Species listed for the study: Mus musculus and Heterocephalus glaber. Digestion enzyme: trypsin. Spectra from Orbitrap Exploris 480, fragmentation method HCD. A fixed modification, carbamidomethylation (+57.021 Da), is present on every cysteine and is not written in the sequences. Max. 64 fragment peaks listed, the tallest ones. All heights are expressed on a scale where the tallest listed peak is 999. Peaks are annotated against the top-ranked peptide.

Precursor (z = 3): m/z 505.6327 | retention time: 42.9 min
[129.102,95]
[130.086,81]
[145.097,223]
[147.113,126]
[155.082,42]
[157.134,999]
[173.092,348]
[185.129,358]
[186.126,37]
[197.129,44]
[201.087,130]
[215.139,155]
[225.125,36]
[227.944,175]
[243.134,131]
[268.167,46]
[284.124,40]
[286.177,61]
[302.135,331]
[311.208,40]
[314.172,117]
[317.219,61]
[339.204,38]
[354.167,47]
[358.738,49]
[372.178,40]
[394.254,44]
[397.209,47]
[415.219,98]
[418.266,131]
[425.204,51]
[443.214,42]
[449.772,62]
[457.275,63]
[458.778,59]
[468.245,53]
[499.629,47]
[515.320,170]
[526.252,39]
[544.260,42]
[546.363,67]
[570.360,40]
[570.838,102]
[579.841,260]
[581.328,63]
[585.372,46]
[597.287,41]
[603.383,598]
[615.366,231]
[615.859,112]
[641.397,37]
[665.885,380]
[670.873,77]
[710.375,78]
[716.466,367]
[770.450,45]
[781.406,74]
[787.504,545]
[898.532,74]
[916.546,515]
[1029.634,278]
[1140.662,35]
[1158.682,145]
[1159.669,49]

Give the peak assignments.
{"147.113": "y1 +K", "317.219": "y3 +GI", "418.266": "y4 +T", "546.363": "y5 +K", "603.383": "y6 +G", "716.466": "y7 +L", "358.738": "y7++", "787.504": "y8 +A", "394.254": "y8++", "916.546": "y9 +E", "458.778": "y9++", "1029.634": "y10 +L", "515.320": "y10++", "1158.682": "y11 +E", "579.841": "y11++", "615.366": "y12++ +A", "665.885": "y13++ +T", "185.129": "b2 +AL", "286.177": "b3 +T", "129.102": "y1-H2O", "130.086": "y1-NH3", "585.372": "y6-H2O", "898.532": "y9-H2O", "449.772": "y9-H2O++", "1140.662": "y11-H2O", "570.838": "y11-H2O++", "268.167": "b3-H2O", "339.204": "b4-H2O", "468.245": "b5-H2O", "581.328": "b6-H2O", "710.375": "b7-H2O", "781.406": "b8-H2O", "157.134": "a2", "499.629": "p-H2O+++", "145.097": "internal TA-CO", "155.082": "internal TA-H2O", "173.092": "internal TA", "186.126": "internal GK", "197.129": "internal LT-H2O", "201.087": "internal AE", "215.139": "internal LT", "225.125": "internal EL-H2O", "243.134": "internal EL", "284.124": "internal TAE-H2O", "302.135": "internal TAE", "314.172": "internal AEL", "354.167": "internal ELE-H2O", "372.178": "internal ELE", "415.219": "internal LTAE", "443.214": "internal AELE"}

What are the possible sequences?
ALTAELEALGKTGIK (confidence 0.99)

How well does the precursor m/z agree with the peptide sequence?
Theoretical m/z 505.6311; mass error +3.1 ppm.

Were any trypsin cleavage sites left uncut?
It contains 1, located after K11.

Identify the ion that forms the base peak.
mz=157.134; ion=a2; description=the first 2 residues (AL), charge 1+, minus CO

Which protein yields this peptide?
17beta-estradiol 17-dehydrogenase (GW7_20325, G5BSV1, Heterocephalus glaber), residues 199 to 213; the same sequence is also encoded elsewhere (other genes: 1).